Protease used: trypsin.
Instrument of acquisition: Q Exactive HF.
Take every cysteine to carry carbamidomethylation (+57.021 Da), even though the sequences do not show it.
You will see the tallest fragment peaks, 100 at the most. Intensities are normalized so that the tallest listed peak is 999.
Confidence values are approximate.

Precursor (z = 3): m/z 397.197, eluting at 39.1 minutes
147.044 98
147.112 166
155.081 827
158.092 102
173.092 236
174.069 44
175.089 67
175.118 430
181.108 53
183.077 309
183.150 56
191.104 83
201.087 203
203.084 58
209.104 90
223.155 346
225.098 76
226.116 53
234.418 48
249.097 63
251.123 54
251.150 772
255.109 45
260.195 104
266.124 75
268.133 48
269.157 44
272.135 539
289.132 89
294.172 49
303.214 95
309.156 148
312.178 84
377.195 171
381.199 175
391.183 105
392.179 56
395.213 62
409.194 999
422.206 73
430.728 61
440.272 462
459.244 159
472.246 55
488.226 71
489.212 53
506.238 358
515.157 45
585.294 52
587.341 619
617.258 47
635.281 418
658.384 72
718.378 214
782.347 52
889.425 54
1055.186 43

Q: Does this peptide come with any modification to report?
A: No, none to report.

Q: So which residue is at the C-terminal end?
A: Residue: lysine (K).

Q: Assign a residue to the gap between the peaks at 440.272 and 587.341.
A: The step is 147.069; phenylalanine (F) has residue mass 147.068 and matches it.

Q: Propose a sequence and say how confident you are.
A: EAEAAMFHRK (0.99)

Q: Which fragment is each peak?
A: {"587.341": "y4", "440.272": "y3", "183.077": "b2-H2O", "173.092": "a2", "718.378": "y5", "201.087": "b2", "147.112": "y1", "303.214": "y2", "395.213": "y6++", "430.728": "y7++", "294.172": "y4++"}

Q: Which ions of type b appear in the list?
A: b2.

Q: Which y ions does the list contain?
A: y1, y2, y3, y4, y5, y6 and y7.

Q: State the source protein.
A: Isoform M1 of Pyruvate kinase PKM (PKM, P14618-2), residues 384 to 393.

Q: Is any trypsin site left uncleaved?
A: missed=1; after R9.